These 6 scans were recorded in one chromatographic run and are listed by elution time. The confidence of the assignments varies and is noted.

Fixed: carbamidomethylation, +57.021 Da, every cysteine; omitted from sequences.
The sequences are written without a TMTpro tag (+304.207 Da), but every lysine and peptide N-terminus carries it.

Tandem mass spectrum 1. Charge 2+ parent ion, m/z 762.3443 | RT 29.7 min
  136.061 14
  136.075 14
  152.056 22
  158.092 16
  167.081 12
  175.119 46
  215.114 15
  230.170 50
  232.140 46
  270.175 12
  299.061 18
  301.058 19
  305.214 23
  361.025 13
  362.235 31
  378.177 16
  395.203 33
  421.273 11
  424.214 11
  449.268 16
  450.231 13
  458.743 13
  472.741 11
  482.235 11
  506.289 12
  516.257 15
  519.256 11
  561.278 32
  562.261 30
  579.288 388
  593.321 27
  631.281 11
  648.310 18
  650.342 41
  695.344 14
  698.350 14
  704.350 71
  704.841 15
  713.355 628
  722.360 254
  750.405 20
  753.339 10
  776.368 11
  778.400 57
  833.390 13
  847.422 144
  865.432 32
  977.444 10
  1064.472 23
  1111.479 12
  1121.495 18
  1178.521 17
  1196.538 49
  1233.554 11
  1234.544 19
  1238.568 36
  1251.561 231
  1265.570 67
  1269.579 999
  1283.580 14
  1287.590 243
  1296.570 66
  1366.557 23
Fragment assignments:
ion	m/z
y1	175.119
y2	232.140
y3	395.203
y4	482.235
y5	579.288
b1	362.235
b2	449.268
b3	506.289
b4	593.321
b5	650.342
b6	778.400
y1-NH3	158.092
y2-NH3	215.114
y3-NH3	378.177
y5-H2O	561.278
y5-NH3	562.261
y6-H3PO4	648.310
y7-H3PO4	776.368
y8-H3PO4	833.390
y10-H3PO4	977.444
y11-H3PO4	1064.472
b7-H3PO4	847.422
b9-H2O	1111.479
a2	421.273
a6	750.405
parent-H3PO4++	713.355
parent-H2O++	753.339
imm. Y	136.075
whole tag	305.214
Peptide: GSGSGQS(+79.97)PSYGR
Probability correct: 0.99

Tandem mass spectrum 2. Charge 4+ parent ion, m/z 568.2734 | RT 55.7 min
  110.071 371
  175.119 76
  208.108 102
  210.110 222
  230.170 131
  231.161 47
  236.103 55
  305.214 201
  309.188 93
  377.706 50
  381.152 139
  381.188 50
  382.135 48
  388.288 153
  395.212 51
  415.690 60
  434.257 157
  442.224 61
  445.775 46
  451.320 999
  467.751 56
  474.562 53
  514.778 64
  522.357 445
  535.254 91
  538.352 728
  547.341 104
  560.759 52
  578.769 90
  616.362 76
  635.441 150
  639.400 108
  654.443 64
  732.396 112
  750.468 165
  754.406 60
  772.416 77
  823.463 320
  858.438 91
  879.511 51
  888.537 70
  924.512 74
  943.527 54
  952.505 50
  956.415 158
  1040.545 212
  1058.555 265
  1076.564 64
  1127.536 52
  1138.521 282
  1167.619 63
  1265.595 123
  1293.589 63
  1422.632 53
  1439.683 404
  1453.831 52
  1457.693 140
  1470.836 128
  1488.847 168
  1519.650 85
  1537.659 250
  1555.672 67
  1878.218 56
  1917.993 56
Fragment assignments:
ion	m/z
y1	451.320
y2	522.357
y3	635.441
y4	750.468
y5	879.511
b1++	231.161
b4++	415.690
b3-H3PO4++	309.188
b4-H3PO4	732.396
b5-H3PO4++	395.212
b6-H3PO4	956.415
b7-H3PO4++	535.254
b8-H3PO4++	578.769
b9-H3PO4	1293.589
b10-H3PO4	1422.632
b11-H3PO4	1537.659
internal-HED	382.135
imm. H	110.071
whole tag	305.214
Peptide: RSS(+79.97)DGS(+79.97)LSHEDLAK
Probability correct: 0.50
Runners-up: RS(+79.97)SDGS(+79.97)LSHEDLAK - 0.45

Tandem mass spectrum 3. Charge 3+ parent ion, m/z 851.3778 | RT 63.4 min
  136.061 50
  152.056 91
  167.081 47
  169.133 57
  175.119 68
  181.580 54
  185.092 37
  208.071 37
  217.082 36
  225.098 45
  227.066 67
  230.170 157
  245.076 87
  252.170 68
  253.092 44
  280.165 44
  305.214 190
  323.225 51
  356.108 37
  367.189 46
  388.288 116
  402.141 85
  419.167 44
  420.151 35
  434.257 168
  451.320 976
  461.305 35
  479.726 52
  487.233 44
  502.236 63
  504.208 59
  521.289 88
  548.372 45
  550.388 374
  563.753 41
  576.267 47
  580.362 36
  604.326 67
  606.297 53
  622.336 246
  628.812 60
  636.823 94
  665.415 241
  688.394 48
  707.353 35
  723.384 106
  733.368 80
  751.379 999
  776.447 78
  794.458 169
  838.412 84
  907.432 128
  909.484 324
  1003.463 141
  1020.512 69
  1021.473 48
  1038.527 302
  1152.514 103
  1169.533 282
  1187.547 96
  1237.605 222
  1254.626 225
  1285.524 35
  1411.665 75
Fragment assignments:
ion	m/z
y1	451.320
y2	550.388
y3	665.415
y4	794.458
y5	909.484
y6	1038.527
b1	434.257
b2	521.289
b3	622.336
b4	751.379
b5	838.412
y4-H2O	776.447
y6-H2O	1020.512
b3-H2O	604.326
b4-H2O	733.368
b6-H3PO4	907.432
b7-H3PO4	1021.473
a4	723.384
internal-ES	217.082
internal-ED-H2O	227.066
internal-ED	245.076
whole tag	305.214
Peptide: ESTESS(+79.97)NT(+79.97)TIEDEDVK
Probability correct: 0.50
Runners-up: ESTESS(+79.97)NTT(+79.97)IEDEDVK - 0.35; ESTESSNT(+79.97)T(+79.97)IEDEDVK - 0.10

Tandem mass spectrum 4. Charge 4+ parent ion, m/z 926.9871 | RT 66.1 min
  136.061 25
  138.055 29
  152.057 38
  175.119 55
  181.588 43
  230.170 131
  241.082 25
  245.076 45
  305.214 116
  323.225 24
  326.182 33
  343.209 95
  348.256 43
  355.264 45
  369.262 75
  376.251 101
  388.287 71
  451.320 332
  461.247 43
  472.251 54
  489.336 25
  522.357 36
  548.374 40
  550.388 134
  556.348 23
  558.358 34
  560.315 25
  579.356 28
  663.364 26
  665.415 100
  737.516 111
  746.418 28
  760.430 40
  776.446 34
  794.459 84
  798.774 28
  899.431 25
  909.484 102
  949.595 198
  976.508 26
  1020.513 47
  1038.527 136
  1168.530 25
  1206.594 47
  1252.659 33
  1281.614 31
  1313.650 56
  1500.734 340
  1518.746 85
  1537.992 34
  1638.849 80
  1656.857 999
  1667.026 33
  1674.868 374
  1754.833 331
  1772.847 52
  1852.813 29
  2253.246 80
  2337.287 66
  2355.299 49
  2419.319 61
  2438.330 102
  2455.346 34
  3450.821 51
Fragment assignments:
ion	m/z
y1	451.320
y2	550.388
y3	665.415
y4	794.459
y5	909.484
y6	1038.527
y8	1252.659
b1	737.516
b1++	369.262
b3	949.595
b6	1537.992
b7	1667.026
b7+++	556.348
y4-H2O	776.446
y6-H2O	1020.513
b14-H3PO4	2355.299
whole tag	305.214
Peptide: KPDGVKES(+79.97)TESSNTTIEDEDVK
Probability correct: 0.30
Runners-up: KPDGVKESTES(+79.97)SNTTIEDEDVK - 0.20; KPDGVKESTESS(+79.97)NTTIEDEDVK - 0.20; KPDGVKEST(+79.97)ESSNTTIEDEDVK - 0.10; anything else - 0.20

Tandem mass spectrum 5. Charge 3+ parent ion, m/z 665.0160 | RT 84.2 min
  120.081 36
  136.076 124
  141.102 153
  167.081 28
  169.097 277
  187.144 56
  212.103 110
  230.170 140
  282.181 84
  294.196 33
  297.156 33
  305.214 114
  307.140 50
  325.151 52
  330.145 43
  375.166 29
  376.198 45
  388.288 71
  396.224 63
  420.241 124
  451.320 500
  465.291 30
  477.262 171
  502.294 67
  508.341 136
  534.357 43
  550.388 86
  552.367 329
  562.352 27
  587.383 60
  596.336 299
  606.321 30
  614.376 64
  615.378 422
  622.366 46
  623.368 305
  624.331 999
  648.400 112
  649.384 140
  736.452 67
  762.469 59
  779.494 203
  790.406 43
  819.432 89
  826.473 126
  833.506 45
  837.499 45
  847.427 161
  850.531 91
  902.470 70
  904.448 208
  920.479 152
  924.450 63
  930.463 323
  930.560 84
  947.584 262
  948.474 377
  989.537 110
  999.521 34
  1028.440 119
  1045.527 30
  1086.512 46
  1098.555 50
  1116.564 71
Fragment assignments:
ion	m/z
y1	451.320
y2	552.367
y4	779.494
y5	850.531
y6	947.584
b1	420.241
b2	477.262
b3	624.331
y2-H2O	534.357
y3-H2O	648.400
y3-NH3	649.384
y4-NH3	762.469
y5-NH3	833.506
y6-NH3	930.560
y6-H2O++	465.291
b3-H2O	606.321
b5-H3PO4	790.406
b6-H3PO4	847.427
b7-H3PO4	948.474
b7-H2O	1028.440
b8-H3PO4	1045.527
b9-H3PO4	1116.564
a3	596.336
internal-PA-CO	141.102
internal-PA	169.097
internal-PAL	282.181
internal-PALN	396.224
imm. F	120.081
whole tag	305.214
Peptide: DGFPS(+79.97)GTPALNTK
Probability correct: 0.95

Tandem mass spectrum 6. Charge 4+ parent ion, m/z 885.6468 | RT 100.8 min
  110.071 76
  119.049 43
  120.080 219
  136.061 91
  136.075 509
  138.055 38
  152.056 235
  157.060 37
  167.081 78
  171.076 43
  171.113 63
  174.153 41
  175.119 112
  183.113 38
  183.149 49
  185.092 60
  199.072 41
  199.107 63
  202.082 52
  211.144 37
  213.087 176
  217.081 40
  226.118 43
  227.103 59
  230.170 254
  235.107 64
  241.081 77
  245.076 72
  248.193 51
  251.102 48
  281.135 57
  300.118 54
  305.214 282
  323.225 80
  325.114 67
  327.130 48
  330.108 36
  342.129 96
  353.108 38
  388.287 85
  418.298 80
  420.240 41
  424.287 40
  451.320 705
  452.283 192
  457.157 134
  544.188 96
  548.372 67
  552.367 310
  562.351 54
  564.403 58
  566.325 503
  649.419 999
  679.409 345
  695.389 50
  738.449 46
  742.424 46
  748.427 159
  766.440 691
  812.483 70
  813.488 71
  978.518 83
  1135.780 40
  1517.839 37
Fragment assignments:
ion	m/z
y1	451.320
y2	552.367
y3	649.419
y4	812.483
b1	452.283
b2	566.325
b3	679.409
b4	766.440
b6	978.518
b4-H2O	748.427
a1	424.287
a4	738.449
internal-SP-H2O	167.081
internal-PT-CO	171.113
internal-SP	185.092
internal-PT	199.107
internal-SN	202.082
internal-PD	213.087
internal-DE-CO	217.081
internal-DE	245.076
internal-SY	251.102
internal-SPD	300.118
internal-PDE	342.129
internal-PDED	457.157
internal-PDEDS	544.188
imm. F	120.080
imm. Y	136.075
whole tag	305.214
y4 iso1	813.488
Peptide: FNISPDEDSSSYSSNSDFNYS(+79.97)YPTK
Probability correct: 0.20
Runners-up: FNISPDEDS(+79.97)SSYSSNSDFNYSYPTK - 0.15; FNISPDEDSSSYSSNSDFNY(+79.97)SYPTK - 0.10; FNISPDEDSS(+79.97)SYSSNSDFNYSYPTK - 0.10; anything else - 0.45

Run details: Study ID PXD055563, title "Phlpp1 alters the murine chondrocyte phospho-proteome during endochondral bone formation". Sample species: Mus musculus. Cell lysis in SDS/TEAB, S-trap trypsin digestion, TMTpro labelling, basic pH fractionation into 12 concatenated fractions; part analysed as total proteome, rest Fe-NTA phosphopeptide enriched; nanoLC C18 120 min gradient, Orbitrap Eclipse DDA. The sample: material: chondrocytes; extract: phosphopeptide enriched (Fe-NTA); fraction: 10. Proteolysis: trypsin.